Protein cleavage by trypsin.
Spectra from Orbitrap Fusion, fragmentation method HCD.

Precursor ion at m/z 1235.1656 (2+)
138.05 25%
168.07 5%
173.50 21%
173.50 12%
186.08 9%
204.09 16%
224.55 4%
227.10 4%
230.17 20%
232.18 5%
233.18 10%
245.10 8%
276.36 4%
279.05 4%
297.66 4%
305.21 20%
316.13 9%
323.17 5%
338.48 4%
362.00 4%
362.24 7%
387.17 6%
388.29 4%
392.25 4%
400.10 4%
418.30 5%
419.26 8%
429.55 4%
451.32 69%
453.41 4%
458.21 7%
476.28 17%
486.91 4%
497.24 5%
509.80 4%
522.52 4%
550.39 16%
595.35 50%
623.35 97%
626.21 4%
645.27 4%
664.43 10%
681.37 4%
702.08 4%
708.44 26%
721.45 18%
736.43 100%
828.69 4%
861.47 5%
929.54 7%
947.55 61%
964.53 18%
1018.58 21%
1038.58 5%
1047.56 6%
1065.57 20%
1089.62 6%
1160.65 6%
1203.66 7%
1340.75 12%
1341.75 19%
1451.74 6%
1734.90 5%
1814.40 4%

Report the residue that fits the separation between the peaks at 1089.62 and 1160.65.
The peaks are 71.03 apart, matching alanine (A) with residue mass 71.04.

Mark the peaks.
int PE = 227.10, int PM(ox) = 245.10, intact tag = 305.21, int PM(ox)A = 316.13, b1 = 362.24, int PM(ox)AA = 387.17, b2 = 419.26, y1 = 451.32, int PM(ox)AAA = 458.21, b3 = 476.28, int PEGNV = 497.24, y2 = 550.39, a4 = 595.35, b4 = 623.35, int PMTPM(ox)A = 645.27, y3 = 664.43, a5 = 708.44, y4 = 721.45, b5 = 736.43, y6-H2O = 929.54, y6 = 947.55, b7 = 964.53, y7 = 1018.58, b8-H2O = 1047.56, b8 = 1065.57, y8 = 1089.62, y9 = 1160.65, y11-CH4SO = 1340.75, y11-CH4SO isotope = 1341.75, b12 = 1451.74

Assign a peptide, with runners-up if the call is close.
  (tmtpro)-GGGFLPMTPM(ox)AAAPEGNVK(tmtpro) (near certain, 99%)

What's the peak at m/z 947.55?
The peak at m/z 947.55 belongs to y6, i.e. the last 6 residues (PEGNVK), charge 1+.

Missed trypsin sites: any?
Missed cleavages: none.

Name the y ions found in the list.
y1, y2, y3, y4, y6, y7, y8 and y9.